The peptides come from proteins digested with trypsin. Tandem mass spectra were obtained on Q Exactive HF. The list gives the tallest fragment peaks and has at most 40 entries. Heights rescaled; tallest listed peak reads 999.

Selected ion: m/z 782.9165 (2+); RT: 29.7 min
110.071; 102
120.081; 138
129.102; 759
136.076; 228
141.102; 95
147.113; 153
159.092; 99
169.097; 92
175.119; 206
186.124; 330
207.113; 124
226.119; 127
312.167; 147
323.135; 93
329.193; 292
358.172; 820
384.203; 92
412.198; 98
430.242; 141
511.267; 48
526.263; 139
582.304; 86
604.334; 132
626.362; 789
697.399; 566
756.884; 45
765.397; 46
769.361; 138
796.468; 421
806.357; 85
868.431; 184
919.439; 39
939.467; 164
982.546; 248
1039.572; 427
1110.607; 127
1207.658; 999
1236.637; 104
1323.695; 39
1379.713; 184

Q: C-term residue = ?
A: R, that is, arginine.

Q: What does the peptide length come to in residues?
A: The peptide is 16 residues long.

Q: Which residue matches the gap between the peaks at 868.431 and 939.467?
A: Observed 71.036, residue mass 71.037, matched to alanine (A).

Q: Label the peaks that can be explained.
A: y1 at 175.119, y3 at 329.193, y4 at 430.242, y6 at 626.362, y7 at 697.399, y8 at 796.468, y9 at 982.546, y10 at 1039.572, y11 at 1110.607, y12 at 1207.658, y12++ at 604.334, y14 at 1379.713, b2 at 186.124, b4 at 358.172, b6 at 526.263, b8 at 769.361, b9 at 868.431, b10 at 939.467, b13 at 1236.637, y3-NH3 at 312.167, b2-NH3 at 169.097, b3-NH3 at 226.119, int PAGW at 412.198, int PAGWV at 511.267, int PAGWVA at 582.304, immonium W at 159.092

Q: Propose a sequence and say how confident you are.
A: GKGDPAGWVAPVTPGR
Conf.: secure
Also possible: nothing close

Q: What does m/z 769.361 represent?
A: m/z 769.361 = b8; the first 8 residues (GKGDPAGW), charge 1+.

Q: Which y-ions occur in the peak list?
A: y1, y3, y4, y6, y7, y8, y9, y10, y11, y12 and y14.

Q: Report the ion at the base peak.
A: The signal at m/z 1207.658 is annotated y12: the last 12 residues (PAGWVAPVTPGR), charge 1+.

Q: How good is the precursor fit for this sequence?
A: That is an error of +1.7 ppm, since the calculated m/z is 782.9152.